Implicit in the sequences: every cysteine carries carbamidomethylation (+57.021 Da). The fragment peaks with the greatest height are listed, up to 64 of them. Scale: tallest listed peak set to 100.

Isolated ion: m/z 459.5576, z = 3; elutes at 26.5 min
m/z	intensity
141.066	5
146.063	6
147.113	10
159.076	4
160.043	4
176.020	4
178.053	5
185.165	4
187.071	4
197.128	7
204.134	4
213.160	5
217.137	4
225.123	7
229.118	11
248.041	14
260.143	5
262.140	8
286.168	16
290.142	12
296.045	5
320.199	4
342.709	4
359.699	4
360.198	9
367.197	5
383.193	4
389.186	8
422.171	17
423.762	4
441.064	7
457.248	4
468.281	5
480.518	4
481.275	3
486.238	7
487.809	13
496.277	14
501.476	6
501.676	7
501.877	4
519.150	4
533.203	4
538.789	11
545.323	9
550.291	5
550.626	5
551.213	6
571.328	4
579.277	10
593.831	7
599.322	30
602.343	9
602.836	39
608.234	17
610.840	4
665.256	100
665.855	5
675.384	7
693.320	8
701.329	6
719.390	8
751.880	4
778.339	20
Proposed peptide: MKEPLLGGECDK
Chance of being right: 0.99
Other contenders: none
Error: +2.5 ppm
Share of listed intensity explained: 40%
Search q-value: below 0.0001
Protein match: Zinc finger MYM-type protein 1 (ZMYM1, Q5SVZ6)
Species: Homo sapiens
Precursor neutral mass: 1375.651 Da
Order taken from the database: M1-K2
Fragment ions: y1 (147.113), y2 (262.140), y3 (422.171), y4 (551.213), y5 (608.234), y6 (665.256), y7 (778.339), b2 (260.143), b3 (389.186), b4 (486.238), b5 (599.322), y4-H2O (533.203), a5 (571.328), internal-KEPL (468.281)

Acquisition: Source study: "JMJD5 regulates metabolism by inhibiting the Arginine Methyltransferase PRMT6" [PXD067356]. Species in the dataset: Homo sapiens and Mus musculus. Sample details: genotype: JMJD5 wild type. The protease here was trypsin. Instrument: Orbitrap Fusion Lumos, HCD.